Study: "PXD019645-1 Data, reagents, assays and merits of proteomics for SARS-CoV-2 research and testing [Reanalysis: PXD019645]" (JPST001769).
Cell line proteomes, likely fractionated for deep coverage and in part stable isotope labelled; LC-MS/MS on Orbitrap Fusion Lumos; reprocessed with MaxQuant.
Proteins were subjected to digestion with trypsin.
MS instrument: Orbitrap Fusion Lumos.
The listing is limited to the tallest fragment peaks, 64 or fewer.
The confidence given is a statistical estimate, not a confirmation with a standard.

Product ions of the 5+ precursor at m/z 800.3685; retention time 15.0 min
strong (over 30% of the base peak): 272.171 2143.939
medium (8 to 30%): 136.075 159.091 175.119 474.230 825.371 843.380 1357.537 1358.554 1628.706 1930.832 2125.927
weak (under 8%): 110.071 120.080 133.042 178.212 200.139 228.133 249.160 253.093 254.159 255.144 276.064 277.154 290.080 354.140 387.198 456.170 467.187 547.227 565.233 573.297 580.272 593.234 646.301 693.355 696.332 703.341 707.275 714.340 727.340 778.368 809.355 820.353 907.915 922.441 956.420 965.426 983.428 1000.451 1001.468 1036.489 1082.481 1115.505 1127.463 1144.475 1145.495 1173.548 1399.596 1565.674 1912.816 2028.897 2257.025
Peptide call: EALRDEEWDC(cam)LFLHDVDLLPENDHNLYVC(cam)DPR
Probability: 0.99
PTMs: carbamidomethylation on C10 and carbamidomethylation on C29 | Precursor error: +0.4 ppm | Matched intensity: 79% | Bonds covered: 18 of 31 | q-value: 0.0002
Fragment assignments: 272.171: y2+ | 2143.939: b17+ | 1628.706: y13+ | 2125.927: b17-H2O+ | 159.091: immonium W | 843.380: b7+ | 175.119: y1+ | 136.075: immonium Y | 825.371: b7-H2O+ | 467.187: internal-HDVD | 249.160: internal-LY-CO | 2257.025: b18+ | 387.198: y3+ | 1912.816: b15-NH3+ | 110.071: immonium H | 1144.475: b9+ | 120.080: immonium F | 200.139: internal-NL-CO | 809.355: y6+ | 277.154: internal-LY | 965.426: b15++ | 228.133: internal-NL | 2028.897: b16+ | 696.332: b6-H2O+ | 255.144: y2-NH3+ | 1036.489: y8+ | 1173.548: y9+ | 646.301: y5+ | 276.064: internal-DC(cam) | 253.093: internal-HD | 707.275: internal-PENDHN | 956.420: b15-H2O++ | 593.234: internal-PENDH | 922.441: y7+ | 547.227: y4+ | 456.170: internal-PEND | 254.159: y2-H2O+ | 714.340: b6+ | 907.915: b14++ | 1127.463: b9-NH3+ | 133.042: immonium C(cam) | 1399.596: b11-H2O+